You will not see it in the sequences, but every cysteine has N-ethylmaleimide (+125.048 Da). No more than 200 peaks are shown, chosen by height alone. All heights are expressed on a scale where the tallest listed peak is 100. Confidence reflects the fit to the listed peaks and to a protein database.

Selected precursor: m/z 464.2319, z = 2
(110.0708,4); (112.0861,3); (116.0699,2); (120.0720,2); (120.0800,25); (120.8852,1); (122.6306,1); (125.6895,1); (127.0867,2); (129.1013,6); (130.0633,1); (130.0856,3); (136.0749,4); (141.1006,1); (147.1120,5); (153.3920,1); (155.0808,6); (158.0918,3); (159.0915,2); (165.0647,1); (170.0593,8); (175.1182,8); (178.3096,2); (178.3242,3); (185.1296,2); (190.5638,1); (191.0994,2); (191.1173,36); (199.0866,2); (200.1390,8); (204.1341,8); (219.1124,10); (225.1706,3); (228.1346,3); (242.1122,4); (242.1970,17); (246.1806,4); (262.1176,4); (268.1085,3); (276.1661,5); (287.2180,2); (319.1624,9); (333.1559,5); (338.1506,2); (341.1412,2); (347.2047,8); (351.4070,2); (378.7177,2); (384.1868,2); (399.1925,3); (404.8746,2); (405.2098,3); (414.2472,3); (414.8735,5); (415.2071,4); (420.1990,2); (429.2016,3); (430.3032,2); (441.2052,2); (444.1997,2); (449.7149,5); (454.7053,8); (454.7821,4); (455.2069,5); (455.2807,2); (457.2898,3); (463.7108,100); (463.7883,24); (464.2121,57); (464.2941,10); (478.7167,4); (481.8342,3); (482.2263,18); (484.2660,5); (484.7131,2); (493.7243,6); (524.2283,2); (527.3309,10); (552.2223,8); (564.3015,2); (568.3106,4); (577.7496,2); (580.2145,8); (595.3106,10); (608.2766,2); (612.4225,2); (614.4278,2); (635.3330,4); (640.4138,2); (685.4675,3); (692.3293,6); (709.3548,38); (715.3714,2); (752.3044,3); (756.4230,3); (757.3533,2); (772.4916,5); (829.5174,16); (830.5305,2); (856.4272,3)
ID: AFNIYDGK
Assignment confidence: near certain, 99%
Formula: C43H62N10O13 | Error: -0.6 ppm | Explained intensity: 37% | Cleavages seen: 7 of 7 | Observed mass: 926.449 Da
Ions assigned:
464.2121,y4-H2O
709.3548,y6
191.1173,a2
120.0800,imm F
482.2263,y4
219.1124,b2
595.3106,y5
319.1624,y3
204.1341,y2
692.3293,y6-NH3
129.1013,y1-H2O
333.1559,b3
147.1120,y1
136.0749,imm Y
856.4272,y7
130.0856,y1-NH3
420.1990,y7-NH3++

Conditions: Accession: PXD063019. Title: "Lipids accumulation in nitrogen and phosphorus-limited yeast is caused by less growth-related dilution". The study's record names Yarrowia lipolytica and Rhodotorula toruloides. The peptides result from digestion with trypsin. Ions fragmented via HCD.